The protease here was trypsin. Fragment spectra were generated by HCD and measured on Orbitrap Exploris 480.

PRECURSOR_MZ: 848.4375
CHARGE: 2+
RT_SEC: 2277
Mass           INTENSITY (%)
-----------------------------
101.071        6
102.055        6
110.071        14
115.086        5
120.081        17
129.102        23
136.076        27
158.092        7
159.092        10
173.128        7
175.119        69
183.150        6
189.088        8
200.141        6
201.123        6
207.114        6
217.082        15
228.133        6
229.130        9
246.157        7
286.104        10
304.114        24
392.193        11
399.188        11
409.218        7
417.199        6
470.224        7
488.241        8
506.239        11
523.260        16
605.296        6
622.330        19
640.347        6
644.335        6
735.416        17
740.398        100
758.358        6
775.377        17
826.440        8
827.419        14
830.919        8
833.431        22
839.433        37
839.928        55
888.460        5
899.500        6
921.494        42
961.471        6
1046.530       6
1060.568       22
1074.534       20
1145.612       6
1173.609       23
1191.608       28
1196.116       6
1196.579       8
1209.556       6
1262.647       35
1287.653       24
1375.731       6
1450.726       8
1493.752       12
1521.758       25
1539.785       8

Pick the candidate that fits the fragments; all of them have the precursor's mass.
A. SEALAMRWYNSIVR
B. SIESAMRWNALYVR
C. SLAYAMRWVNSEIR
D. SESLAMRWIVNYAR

Answer: D, SESLAMRWIVNYAR.

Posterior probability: 0.99
Matched peaks: E immonium 102.055; Y immonium 136.076; y1-NH3 158.092; W immonium 159.092; SL-CO internal 173.128; y1 175.119; a2 189.088; SL internal 201.123; b2 217.082; y2-NH3 229.130; y2 246.157; b3-H2O 286.104; b3 304.114; y3-NH3 392.193; b4-H2O 399.188; y3 409.218; b4 417.199; b5-H2O 470.224; b5 488.241; y4-NH3 506.239; y4 523.260; y5 622.330; y10++ 640.347; b11++ 644.335; y6 735.416; y12++ 740.398; b7-NH3 758.358; b7 775.377; precursor-H2O++ 839.433; precursor-NH3++ 839.928; y7 921.494; y8-NH3 1060.568; b9 1074.534; a10 1145.612; b10 1173.609; y9-NH3 1191.608; y10-NH3 1262.647; b11 1287.653; y11-NH3 1375.731; b12 1450.726; a13 1493.752; b13 1521.758